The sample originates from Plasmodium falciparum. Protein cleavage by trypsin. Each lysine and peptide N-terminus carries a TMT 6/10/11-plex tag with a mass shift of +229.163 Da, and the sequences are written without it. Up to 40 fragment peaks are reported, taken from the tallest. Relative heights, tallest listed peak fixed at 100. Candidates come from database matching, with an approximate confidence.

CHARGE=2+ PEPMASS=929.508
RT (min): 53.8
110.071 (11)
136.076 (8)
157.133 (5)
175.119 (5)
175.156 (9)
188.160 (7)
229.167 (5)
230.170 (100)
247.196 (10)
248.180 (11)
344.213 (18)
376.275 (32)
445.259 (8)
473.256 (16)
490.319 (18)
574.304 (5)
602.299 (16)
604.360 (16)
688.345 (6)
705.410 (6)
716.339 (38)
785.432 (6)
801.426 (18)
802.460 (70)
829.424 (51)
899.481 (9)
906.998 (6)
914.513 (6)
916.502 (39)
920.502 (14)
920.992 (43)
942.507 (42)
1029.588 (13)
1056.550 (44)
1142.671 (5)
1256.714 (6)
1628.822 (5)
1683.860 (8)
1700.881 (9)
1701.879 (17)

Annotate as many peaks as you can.
230.170: cleaved tag, 802.460: y5, 829.424: b5, 1056.550: b7, 920.992: p-NH3(2+), 942.507: b6, 916.502: y6, 716.339: b4, 376.275: y1, 490.319: y2, 344.213: b1, 801.426: a5, 602.299: b3, 604.360: y3, 473.256: b2, 920.502: p-H2O(2+), 1029.588: y7, 899.481: y6-NH3, 445.259: a2, 705.410: y4, 688.345: a4, 914.513: a6, 785.432: y5-NH3, 1256.714: y9, 1142.671: y8, 574.304: a3

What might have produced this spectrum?
NEENLINPTNNK - almost certain